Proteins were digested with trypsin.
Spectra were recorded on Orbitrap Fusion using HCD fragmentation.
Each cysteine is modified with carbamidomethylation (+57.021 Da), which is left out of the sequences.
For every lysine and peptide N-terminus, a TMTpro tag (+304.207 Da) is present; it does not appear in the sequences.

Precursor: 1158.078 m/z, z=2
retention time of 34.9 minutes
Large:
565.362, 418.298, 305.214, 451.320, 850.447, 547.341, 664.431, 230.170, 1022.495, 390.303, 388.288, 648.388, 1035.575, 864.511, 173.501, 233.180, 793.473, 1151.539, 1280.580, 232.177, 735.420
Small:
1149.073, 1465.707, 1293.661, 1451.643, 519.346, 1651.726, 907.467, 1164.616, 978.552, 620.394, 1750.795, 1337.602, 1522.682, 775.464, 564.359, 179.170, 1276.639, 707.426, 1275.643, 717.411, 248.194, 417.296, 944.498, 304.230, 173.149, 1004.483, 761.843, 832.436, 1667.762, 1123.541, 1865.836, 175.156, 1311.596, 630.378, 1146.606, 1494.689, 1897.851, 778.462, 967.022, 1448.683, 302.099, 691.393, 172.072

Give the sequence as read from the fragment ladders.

For precursor m/z 1158.078 and charge 2+: neutral mass 2314.141 Da.

Reading from the C-terminal end, the y series starts at water plus a proton (19.018):
y1 451.320: +432.302 = K(+304.21)
y2 565.362: +114.042 = N
y3 664.431: +99.069 = V
y4 793.473: +129.042 = E
y5 864.511: +71.038 = A
y6 978.552: +114.041 = N
y7 1035.575: +57.023 = G
y8 1164.616: +129.041 = E
y9 1293.661: +129.045 = E
y11 1465.707: +172.046 = possibly D + G
y13 1667.762: +202.055 = possibly D + S
y15 1897.851: +230.089 = possibly E + T, or M + V
Difference between MH+ and the last y ion: 417.30 = L/I with the terminal +304.21

b fragments, read from the N-terminus, starting with one proton (1.007):
b1 418.298: +417.291 = L/I with the terminal +304.21
b2 547.341: +129.043 = E
b3 648.388: +101.047 = T
b4 735.420: +87.032 = S
b5 850.447: +115.027 = D
b6 907.467: +57.020 = G
b7 1022.495: +115.028 = D
b8 1151.539: +129.044 = E
b9 1280.580: +129.041 = E
b10 1337.602: +57.022 = G
b11 1451.643: +114.041 = N
b12 1522.682: +71.039 = A
b13 1651.726: +129.044 = E
b14 1750.795: +99.069 = V
From: last b ion; to: whole peptide (MH+ - H2O); difference: 546.34 = possibly K(+304.21) + N

LETSDGDEEGNAEVNK matches; calculated mass 2314.142 Da. The steps do not tell L from I, so the letters chosen there are not shown by the ladders.

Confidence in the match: high, 99%
Marked peaks: 172.072 (GN internal), 302.099 (GDE internal), 305.214 (cleaved tag), 390.303 (a1), 418.298 (b1), 451.320 (y1), 519.346 (a2), 547.341 (b2), 565.362 (y2), 620.394 (a3), 630.378 (b3-H2O), 648.388 (b3), 664.431 (y3), 707.426 (a4), 717.411 (b4-H2O), 735.420 (b4), 775.464 (y4-H2O), 793.473 (y4), 832.436 (b5-H2O), 850.447 (b5), 864.511 (y5), 907.467 (b6), 978.552 (y6), 1004.483 (b7-H2O), 1022.495 (b7), 1035.575 (y7), 1123.541 (a8), 1146.606 (y8-H2O), 1149.073 (prec-H2O²⁺), 1151.539 (b8), 1164.616 (y8), 1275.643 (y9-H2O), 1276.639 (y9-NH3), 1280.580 (b9), 1293.661 (y9), 1337.602 (b10), 1448.683 (y11-NH3), 1451.643 (b11), 1465.707 (y11), 1494.689 (a12), 1522.682 (b12), 1651.726 (b13), 1667.762 (y13), 1750.795 (b14), 1897.851 (y15)